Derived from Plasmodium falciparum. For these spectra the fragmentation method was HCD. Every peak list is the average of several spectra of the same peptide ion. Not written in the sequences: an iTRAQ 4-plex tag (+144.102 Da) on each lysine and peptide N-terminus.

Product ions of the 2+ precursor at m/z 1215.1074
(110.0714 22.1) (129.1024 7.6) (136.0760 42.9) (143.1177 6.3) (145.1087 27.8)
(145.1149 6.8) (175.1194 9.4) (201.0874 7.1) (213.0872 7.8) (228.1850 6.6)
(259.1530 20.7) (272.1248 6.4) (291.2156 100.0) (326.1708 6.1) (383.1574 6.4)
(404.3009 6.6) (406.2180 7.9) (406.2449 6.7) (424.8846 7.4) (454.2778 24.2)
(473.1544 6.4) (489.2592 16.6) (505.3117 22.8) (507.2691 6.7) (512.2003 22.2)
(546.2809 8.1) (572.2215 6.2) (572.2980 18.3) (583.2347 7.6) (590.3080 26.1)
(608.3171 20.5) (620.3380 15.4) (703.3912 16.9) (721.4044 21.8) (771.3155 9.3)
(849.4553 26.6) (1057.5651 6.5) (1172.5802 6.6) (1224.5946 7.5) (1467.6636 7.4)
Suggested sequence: NFTTLQLNEDNFVEDVDK, very strong
PTMs: only the fixed ones
Calculated mass: 2428.2002 Da
Bond coverage: 12 of 17
Peak identities: 145.1087 whole tag, 259.1530 b1+, 291.2156 y1+, 406.2180 b2+, 406.2449 y2+, 489.2592 b3-H2O+, 505.3117 y3+, 507.2691 b3+, 590.3080 b4-H2O+, 608.3171 b4+, 620.3380 y4+, 703.3912 b5-H2O+, 721.4044 b5+, 849.4553 b6+, 1224.5946 y9+, 1467.6636 y11+